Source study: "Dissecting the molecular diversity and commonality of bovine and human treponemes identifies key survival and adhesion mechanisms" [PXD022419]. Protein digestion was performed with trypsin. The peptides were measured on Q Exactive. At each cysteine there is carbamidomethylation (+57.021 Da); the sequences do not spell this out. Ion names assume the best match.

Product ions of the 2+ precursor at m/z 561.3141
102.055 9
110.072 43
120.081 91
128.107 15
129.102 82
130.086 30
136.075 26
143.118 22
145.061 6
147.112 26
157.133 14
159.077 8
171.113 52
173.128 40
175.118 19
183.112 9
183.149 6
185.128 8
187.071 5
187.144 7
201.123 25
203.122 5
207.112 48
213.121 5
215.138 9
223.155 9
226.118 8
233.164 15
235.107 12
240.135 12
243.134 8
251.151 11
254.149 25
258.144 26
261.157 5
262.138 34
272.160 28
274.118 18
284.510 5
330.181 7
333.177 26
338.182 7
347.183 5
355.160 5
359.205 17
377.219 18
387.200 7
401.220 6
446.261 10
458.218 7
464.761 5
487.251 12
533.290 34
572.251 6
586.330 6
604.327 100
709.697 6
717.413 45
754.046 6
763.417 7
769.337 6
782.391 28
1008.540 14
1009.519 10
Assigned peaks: [(147.112, "y1 +K"), (262.138, "y2 +D"), (333.177, "y3 +A"), (446.261, "y4 +L"), (533.290, "y5 +S"), (604.327, "y6 +A"), (717.413, "y7 +I"), (359.205, "y7^2"), (1008.540, "y10 +GSF"), (171.113, "b2 +LG"), (258.144, "b3 +S"), (129.102, "y1-H2O"), (130.086, "y1-NH3"), (240.135, "b3-H2O"), (387.200, "b4-H2O"), (143.118, "a2"), (145.061, "internal GS"), (157.133, "internal IA-CO"), (159.077, "internal AS"), (173.128, "internal SL-CO"), (183.112, "internal SL-H2O"), (185.128, "internal IA"), (187.071, "internal AD"), (201.123, "internal SL"), (207.112, "internal SF-CO"), (233.164, "internal FI-CO"), (235.107, "internal SF"), (254.149, "internal IAS-H2O"), (261.157, "internal FI"), (272.160, "internal IAS"), (120.081, "imm. F")]
Match: LGSFIASLADK
Probability correct: 99%
Next best: nothing close
Precursor error: +0.7 ppm | Bond coverage: 10 of 10 | Observed mass: 1120.614 Da | Order not fixed by the main ion series: none